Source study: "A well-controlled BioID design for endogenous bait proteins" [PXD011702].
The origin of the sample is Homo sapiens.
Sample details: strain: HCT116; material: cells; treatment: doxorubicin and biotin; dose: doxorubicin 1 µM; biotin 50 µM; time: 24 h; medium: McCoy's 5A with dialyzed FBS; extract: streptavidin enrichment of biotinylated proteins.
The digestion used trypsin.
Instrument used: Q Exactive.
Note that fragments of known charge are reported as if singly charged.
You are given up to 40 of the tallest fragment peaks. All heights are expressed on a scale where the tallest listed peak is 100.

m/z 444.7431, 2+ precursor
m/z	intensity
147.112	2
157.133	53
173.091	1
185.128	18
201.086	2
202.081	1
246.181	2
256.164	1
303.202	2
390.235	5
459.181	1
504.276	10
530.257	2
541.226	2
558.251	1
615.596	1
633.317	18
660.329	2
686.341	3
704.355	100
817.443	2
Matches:
* ALAENSGVK (very strong, 99%)
Modified residues: none
Formula: C37H65N11O14
Theoretical neutral mass: 887.4712 Da
Share of listed intensity explained: 96%
Cleavages seen: 8 of 8
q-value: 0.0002
Order not fixed by the main ion series: none
Fragment ions:
* 147.112 = y(1)
* 246.181 = y(2)
* 303.202 = y(3)
* 390.235 = y(4)
* 504.276 = y(5)
* 633.317 = y(6)
* 704.355 = y(7)
* 817.443 = y(8)
* 185.128 = b(2)
* 256.164 = b(3)
* 686.341 = y(7)-H2O
* 157.133 = a(2)
* 173.091 = AE-CO internal
* 201.086 = AE internal
* 202.081 = NS internal